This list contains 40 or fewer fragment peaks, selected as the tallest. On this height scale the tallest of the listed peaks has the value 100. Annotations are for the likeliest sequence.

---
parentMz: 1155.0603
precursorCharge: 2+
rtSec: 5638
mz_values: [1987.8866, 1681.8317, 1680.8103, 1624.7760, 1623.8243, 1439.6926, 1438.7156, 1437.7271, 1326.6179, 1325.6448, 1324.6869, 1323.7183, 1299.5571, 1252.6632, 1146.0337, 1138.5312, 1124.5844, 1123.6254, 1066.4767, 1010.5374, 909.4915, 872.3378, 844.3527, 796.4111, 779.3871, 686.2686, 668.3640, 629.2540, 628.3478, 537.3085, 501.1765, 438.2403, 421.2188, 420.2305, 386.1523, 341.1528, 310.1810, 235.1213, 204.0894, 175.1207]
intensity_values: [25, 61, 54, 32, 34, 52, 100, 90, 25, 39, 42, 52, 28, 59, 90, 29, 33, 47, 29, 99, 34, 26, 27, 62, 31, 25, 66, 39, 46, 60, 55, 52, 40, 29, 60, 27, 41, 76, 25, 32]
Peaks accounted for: [(310.1810, "y2"), (386.1523, "b3"), (421.2188, "y3-NH3"), (438.2403, "y3"), (501.1765, "b4"), (537.3085, "y4"), (686.2686, "b6"), (779.3871, "y6-NH3"), (796.4111, "y6"), (872.3378, "b7"), (909.4915, "y7"), (1010.5374, "y8"), (1123.6254, "y9"), (1146.0337, "parent-H2O²⁺"), (1252.6632, "y10"), (1299.5571, "b11"), (1323.7183, "y11"), (1437.7271, "y12"), (1623.8243, "y13"), (1680.8103, "y14")]
Candidate peptides: {"C[+57.0215]PQDQGWNAEITLQMVQYK": 0.99}
PTMs: carbamidomethylation on C1
Theoretical neutral mass: 2308.0616 Da
Error: +19.2 ppm
Cleavages seen: 14 of 18
Organism: Homo sapiens
Neutral mass: 2308.106 Da

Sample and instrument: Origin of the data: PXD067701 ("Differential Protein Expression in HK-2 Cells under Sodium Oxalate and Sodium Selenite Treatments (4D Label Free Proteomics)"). The sample material stems from Homo sapiens. The sample: strain: HK-2; material: cells. Protease for the digest: trypsin. Note that the data were acquired on Q Exactive with HCD fragmentation.